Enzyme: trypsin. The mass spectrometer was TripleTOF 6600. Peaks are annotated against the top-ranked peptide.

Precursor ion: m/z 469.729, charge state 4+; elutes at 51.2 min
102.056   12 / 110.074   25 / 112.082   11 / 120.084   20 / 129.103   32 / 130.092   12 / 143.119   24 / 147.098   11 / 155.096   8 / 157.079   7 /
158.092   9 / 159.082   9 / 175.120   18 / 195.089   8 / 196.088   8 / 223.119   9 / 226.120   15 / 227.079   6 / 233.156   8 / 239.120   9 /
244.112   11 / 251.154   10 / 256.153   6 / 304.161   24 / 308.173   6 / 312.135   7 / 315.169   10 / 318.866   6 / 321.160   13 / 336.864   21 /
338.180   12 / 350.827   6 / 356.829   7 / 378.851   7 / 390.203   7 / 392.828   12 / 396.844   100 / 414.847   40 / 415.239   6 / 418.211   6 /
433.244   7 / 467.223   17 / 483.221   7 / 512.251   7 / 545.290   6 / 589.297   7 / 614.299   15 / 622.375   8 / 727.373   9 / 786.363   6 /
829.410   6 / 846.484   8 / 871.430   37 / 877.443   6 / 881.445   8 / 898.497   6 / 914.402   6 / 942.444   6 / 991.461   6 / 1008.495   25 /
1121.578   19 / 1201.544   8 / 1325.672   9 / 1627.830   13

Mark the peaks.
y1 175.120
y2 338.180
y3 467.223
y4 614.299
y5 727.373
y7 871.430
y8 1008.495
y9 1121.578
y1-NH3 158.092
y2-NH3 321.160
y8-NH3 991.461
internal LHG 308.173
internal LFE 390.203
E immonium 102.056
H immonium 110.074

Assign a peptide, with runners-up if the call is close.
AGSSDVTHLHGSLFEYR [secure, 99%]

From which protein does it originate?
NAD-dependent protein deacylase (cobB, Q8NSM4), residues 118 to 134.